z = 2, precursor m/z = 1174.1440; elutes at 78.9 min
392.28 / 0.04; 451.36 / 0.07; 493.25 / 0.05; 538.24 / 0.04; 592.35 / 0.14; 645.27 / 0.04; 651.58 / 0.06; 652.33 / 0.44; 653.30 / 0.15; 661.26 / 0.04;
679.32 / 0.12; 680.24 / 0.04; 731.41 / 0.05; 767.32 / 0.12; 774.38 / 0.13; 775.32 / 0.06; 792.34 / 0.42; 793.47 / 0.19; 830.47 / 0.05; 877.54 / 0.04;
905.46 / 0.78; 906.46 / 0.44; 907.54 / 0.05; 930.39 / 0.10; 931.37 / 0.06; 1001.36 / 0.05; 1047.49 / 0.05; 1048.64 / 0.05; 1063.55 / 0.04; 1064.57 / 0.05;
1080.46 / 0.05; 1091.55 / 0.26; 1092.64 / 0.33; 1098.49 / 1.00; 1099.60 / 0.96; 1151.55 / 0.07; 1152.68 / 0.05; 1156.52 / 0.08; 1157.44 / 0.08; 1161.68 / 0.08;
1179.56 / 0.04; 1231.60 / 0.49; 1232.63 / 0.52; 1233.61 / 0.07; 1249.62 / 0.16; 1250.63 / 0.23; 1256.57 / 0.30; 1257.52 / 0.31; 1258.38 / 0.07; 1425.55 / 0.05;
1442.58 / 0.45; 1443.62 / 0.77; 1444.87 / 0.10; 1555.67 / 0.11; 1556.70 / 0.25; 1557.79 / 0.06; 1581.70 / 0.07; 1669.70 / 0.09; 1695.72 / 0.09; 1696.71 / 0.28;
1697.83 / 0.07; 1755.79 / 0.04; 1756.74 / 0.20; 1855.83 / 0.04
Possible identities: {"[TMTpro]-STVSLIWSAPAYDGGSK[TMTpro]": "99%"}
Mods: a TMTpro tag on the N-terminus and a TMTpro tag on K17; Chemical formula: C94[13C]14H169N21[15N]4O32; Intensity explained: 56%; Bond coverage: 14 of 16; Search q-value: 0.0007; Neutral mass: 2346.273 Da
Marked peaks:
392.28 / 0.04 <b1+>; 451.36 / 0.07 <y1+>; 493.25 / 0.05 <b2+>; 538.24 / 0.04 <y2+>; 592.35 / 0.14 <b3+>; 645.27 / 0.04 <none>; 651.58 / 0.06 <none>; 652.33 / 0.44 <y4+>; 653.30 / 0.15 <y4+ iso1>; 661.26 / 0.04 <b4-H2O+>;
679.32 / 0.12 <b4+>; 680.24 / 0.04 <b4+ iso1>; 731.41 / 0.05 <none>; 767.32 / 0.12 <y5+>; 774.38 / 0.13 <b5-H2O+>; 775.32 / 0.06 <none>; 792.34 / 0.42 <b5+>; 793.47 / 0.19 <b5+ iso1>; 830.47 / 0.05 <none>; 877.54 / 0.04 <a6+>;
905.46 / 0.78 <b6+>; 906.46 / 0.44 <b6+ iso1>; 907.54 / 0.05 <none>; 930.39 / 0.10 <y6+>; 931.37 / 0.06 <y6+ iso1>; 1001.36 / 0.05 <y7+>; 1047.49 / 0.05 <none>; 1048.64 / 0.05 <none>; 1063.55 / 0.04 <a7+>; 1064.57 / 0.05 <none>;
1080.46 / 0.05 <y8-H2O+>; 1091.55 / 0.26 <b7+>; 1092.64 / 0.33 <none>; 1098.49 / 1.00 <y8+>; 1099.60 / 0.96 <none>; 1151.55 / 0.07 <y9-H2O+>; 1152.68 / 0.05 <y9-H2O+ iso1>; 1156.52 / 0.08 <none>; 1157.44 / 0.08 <none>; 1161.68 / 0.08 <none>;
1179.56 / 0.04 <none>; 1231.60 / 0.49 <b9-H2O+>; 1232.63 / 0.52 <none>; 1233.61 / 0.07 <none>; 1249.62 / 0.16 <b9+>; 1250.63 / 0.23 <none>; 1256.57 / 0.30 <y10+>; 1257.52 / 0.31 <none>; 1258.38 / 0.07 <none>; 1425.55 / 0.05 <y11-NH3+>;
1442.58 / 0.45 <y11+>; 1443.62 / 0.77 <none>; 1444.87 / 0.10 <none>; 1555.67 / 0.11 <y12+>; 1556.70 / 0.25 <none>; 1557.79 / 0.06 <none>; 1581.70 / 0.07 <none>; 1669.70 / 0.09 <none>; 1695.72 / 0.09 <b13+>; 1696.71 / 0.28 <none>;
1697.83 / 0.07 <none>; 1755.79 / 0.04 <y14+>; 1756.74 / 0.20 <none>; 1855.83 / 0.04 <none>

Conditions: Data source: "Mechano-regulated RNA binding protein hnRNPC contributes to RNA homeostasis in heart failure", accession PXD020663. Sample species: Homo sapiens. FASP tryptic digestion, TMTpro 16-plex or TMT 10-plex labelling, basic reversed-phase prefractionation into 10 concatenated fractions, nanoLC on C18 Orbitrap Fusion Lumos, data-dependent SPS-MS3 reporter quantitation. Enzyme: trypsin. Spectra were acquired by CID fragmentation; the instrument was Orbitrap Fusion Lumos. The fragment scans are low resolution (about ±0.5 m/z).